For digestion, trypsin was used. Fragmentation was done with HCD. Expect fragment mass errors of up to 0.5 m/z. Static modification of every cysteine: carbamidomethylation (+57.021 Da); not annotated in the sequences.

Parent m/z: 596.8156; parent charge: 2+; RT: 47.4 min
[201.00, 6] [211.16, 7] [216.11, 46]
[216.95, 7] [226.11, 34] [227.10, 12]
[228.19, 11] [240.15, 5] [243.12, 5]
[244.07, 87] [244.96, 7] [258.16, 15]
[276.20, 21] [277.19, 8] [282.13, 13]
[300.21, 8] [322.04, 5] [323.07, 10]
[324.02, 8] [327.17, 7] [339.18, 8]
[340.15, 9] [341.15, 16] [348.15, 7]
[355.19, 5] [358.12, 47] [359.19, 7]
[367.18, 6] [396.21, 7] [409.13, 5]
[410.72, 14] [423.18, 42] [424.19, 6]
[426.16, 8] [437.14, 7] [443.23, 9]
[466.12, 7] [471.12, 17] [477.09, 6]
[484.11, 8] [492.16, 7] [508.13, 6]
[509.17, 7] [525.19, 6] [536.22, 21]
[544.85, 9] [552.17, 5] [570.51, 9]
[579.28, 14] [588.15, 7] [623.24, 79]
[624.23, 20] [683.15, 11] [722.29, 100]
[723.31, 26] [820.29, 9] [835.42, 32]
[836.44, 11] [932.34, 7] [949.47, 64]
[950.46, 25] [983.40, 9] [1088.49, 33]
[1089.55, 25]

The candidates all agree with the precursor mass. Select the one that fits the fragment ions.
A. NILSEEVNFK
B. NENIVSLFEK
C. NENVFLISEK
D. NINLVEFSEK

Option B. The number of matched b and y ions is 2 for A, 11 for B, 5 for C and 4 for D.

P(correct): 99%
Peak identities:
m/z 216.11: a2
m/z 226.11: b2-H2O
m/z 244.07: b2
m/z 258.16: y2-H2O
m/z 276.20: y2
m/z 340.15: b3-H2O
m/z 341.15: b3-NH3
m/z 358.12: b3
m/z 359.19: b3 isotope
m/z 423.18: y3
m/z 424.19: y3 isotope
m/z 443.23: a4
m/z 471.12: b4
m/z 536.22: y4
m/z 552.17: b5-H2O
m/z 623.24: y5
m/z 624.23: y5 isotope
m/z 722.29: y6
m/z 723.31: y6 isotope
m/z 835.42: y7
m/z 836.44: y7 isotope
m/z 949.47: y8
m/z 950.46: y8 isotope